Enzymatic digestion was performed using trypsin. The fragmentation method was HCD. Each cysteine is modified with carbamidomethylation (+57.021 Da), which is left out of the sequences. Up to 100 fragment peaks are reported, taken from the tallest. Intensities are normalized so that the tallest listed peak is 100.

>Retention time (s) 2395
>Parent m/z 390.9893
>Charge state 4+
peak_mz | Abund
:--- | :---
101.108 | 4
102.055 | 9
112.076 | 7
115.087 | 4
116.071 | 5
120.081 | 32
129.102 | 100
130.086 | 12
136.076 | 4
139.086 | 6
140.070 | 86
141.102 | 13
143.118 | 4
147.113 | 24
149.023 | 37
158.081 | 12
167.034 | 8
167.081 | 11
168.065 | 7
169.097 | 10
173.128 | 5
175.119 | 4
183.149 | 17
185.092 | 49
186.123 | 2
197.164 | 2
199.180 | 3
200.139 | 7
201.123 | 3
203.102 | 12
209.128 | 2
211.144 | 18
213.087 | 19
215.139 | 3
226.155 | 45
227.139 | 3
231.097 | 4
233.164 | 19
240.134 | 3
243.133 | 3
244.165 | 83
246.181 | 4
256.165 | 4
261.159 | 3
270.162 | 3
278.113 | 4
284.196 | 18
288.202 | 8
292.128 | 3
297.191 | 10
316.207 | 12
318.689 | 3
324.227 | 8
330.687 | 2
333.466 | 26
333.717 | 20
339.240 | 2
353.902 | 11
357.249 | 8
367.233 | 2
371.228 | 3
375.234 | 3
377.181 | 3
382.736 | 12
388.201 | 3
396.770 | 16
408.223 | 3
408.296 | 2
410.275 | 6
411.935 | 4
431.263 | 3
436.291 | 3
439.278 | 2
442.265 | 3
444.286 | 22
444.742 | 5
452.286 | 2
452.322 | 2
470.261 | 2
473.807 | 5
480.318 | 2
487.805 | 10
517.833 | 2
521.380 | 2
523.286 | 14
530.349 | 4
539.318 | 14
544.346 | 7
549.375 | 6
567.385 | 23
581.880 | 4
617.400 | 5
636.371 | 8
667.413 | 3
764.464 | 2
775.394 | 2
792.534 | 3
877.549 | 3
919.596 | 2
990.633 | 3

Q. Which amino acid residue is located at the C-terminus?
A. Lysine, symbol K.

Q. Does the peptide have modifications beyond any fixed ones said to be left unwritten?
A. No modifications to list.

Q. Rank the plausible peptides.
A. ETPAKLEPKPIIPK (confidence 99%)

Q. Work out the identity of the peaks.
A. 101.108 (imm K); 102.055 (a1); 129.102 (y1-H2O); 130.086 (y1-NH3); 147.113 (y1); 203.102 (a2); 213.087 (b2-H2O); 226.155 (y2-H2O); 227.139 (y2-NH3); 231.097 (b2); 244.165 (y2); 284.196 (y5 2+); 297.191 (int. PAK); 324.227 (int. PII); 333.466 (y12 4+); 333.717 (y12 4+ 13C); 339.240 (y3-H2O); 357.249 (y3); 371.228 (int. KLE); 396.770 (y7 2+); 410.275 (int. PAKL); 411.935 (y11 3+); 436.291 (int. PKPI); 442.265 (int. AKLE); 444.286 (y12 3+); 452.286 (y8-H2O 2+); 452.322 (y4-H2O); 517.833 (y9 2+); 539.318 (int. PAKLE); 549.375 (int. PKPII); 567.385 (y5); 581.880 (y10 2+); 617.400 (y11 2+); 636.371 (int. PAKLEP); 792.534 (y7)